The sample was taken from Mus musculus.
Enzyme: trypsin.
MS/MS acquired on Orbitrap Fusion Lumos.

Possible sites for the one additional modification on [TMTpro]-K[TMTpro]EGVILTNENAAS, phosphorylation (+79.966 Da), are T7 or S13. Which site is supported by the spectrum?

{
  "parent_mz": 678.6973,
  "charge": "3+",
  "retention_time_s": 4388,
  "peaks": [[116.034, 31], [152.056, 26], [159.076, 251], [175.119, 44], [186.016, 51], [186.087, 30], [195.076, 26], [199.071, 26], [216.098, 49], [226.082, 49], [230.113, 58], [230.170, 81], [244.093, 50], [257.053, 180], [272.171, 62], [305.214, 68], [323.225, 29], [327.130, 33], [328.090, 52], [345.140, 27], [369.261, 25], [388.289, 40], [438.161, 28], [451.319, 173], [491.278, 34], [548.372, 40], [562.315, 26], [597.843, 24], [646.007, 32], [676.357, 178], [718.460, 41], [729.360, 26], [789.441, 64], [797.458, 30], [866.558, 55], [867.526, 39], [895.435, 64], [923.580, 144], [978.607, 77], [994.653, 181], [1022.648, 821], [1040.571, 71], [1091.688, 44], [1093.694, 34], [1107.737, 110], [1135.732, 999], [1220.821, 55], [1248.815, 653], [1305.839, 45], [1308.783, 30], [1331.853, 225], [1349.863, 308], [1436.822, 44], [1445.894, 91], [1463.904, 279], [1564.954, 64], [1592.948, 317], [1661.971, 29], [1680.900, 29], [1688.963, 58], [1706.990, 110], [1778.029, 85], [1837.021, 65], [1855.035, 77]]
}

The modification is placed on S13, which gives [TMTpro]-K[TMTpro]EGVILTNENAAS[Phospho]. The ions b7 at 1349.863, b8 at 1463.904 and b9 at 1592.948 fit S13 and not T7.

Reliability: high, 99%
Ions assigned: {"159.076": "y2-H3PO4", "186.016": "y1", "186.087": "internal NA", "216.098": "internal TN", "226.082": "internal NE-H2O", "230.113": "y3-H3PO4", "244.093": "internal NE", "257.053": "y2", "305.214": "whole tag", "327.130": "internal TNE-H2O", "328.090": "y3", "345.140": "internal TNE", "369.261": "b1^2+", "866.558": "b2", "923.580": "b3", "994.653": "a4", "1022.648": "b4", "1107.737": "a5", "1135.732": "b5", "1220.821": "a6", "1248.815": "b6", "1331.853": "b7-H2O", "1349.863": "b7", "1445.894": "b8-H2O", "1463.904": "b8", "1564.954": "a9", "1592.948": "b9", "1706.990": "b10", "1778.029": "b11"}